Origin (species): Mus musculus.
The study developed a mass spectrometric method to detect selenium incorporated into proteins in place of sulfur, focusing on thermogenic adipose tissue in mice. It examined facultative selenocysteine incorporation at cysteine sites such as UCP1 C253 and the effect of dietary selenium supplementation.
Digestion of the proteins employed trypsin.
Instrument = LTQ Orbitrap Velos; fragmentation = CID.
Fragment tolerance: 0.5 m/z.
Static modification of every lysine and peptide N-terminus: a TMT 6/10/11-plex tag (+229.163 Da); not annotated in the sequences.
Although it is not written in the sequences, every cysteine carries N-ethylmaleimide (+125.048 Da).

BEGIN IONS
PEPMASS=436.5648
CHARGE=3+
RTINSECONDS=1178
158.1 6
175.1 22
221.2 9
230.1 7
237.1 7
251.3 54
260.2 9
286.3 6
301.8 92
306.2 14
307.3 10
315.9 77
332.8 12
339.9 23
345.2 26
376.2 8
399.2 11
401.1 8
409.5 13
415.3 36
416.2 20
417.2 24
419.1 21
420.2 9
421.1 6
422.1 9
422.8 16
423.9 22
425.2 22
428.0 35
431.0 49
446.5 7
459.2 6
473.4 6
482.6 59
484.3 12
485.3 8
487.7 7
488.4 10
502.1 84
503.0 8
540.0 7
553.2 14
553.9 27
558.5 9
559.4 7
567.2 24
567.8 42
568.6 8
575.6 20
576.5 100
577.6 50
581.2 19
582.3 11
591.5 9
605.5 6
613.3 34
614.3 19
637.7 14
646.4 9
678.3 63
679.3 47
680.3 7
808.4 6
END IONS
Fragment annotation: 158.1 y1-NH3+ | 175.1 y1+ | 251.3 b2++ | 306.2 y2+ | 315.9 b3++ | 339.9 y5++ | 345.2 b1+ | 417.2 y3-NH3+ | 482.6 y7++ | 484.3 b2-NH3+ | 502.1 b6++ | 558.5 b7-H2O++ | 567.2 b7++ | 581.2 y4+ | 613.3 b3-NH3+ | 678.3 y5+
Putative peptide: DREPFQMR
Assignment confidence: firm, 99%
Calculated mass: 1306.6655 Da
Mass error: +5.4 ppm
Matched intensity: 38%
Backbone bonds with an ion: 6 of 7
Source protein: Very long chain fatty acid elongase 4 (Elovl4, Q9EQC4)
Species: Mus musculus
Neutral mass: 1306.673 Da